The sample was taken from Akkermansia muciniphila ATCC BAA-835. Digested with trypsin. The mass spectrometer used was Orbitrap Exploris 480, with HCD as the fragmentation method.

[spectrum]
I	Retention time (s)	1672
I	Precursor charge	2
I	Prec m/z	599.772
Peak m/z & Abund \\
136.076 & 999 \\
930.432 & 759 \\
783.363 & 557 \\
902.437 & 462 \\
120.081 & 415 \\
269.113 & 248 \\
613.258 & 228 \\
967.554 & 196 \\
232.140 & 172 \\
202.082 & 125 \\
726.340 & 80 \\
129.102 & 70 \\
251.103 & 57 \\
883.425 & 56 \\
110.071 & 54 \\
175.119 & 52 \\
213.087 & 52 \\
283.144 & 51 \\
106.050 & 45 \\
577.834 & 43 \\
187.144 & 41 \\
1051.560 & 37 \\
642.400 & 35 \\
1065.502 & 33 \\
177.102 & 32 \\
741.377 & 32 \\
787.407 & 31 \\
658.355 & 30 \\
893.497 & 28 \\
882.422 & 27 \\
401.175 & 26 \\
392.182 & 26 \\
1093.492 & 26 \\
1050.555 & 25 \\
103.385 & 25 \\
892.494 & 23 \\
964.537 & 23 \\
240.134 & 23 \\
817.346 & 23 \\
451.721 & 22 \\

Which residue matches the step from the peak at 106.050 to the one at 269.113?
The observed gap, 163.063, agrees with the residue mass of tyrosine (Y), 163.063.

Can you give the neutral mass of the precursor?
Take the m/z, subtract 1.00728, multiply what remains by 2, and you get 1197.529 Da.

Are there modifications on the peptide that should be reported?
None to report.

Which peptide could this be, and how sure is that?
#1 DREPDIGFYS (0.99)

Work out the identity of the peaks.
106.050	y1+
269.113	y2+
401.175	b3+
613.258	b5+
726.340	b6+
783.363	b7+
392.182	b7++
930.432	b8+
1093.492	b9+
251.103	y2-H2O+
1065.502	y9-H2O+
902.437	a8+
213.087	int PD
120.081	immonium F
136.076	immonium Y

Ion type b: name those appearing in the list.
b3, b5, b6, b7, b8 and b9.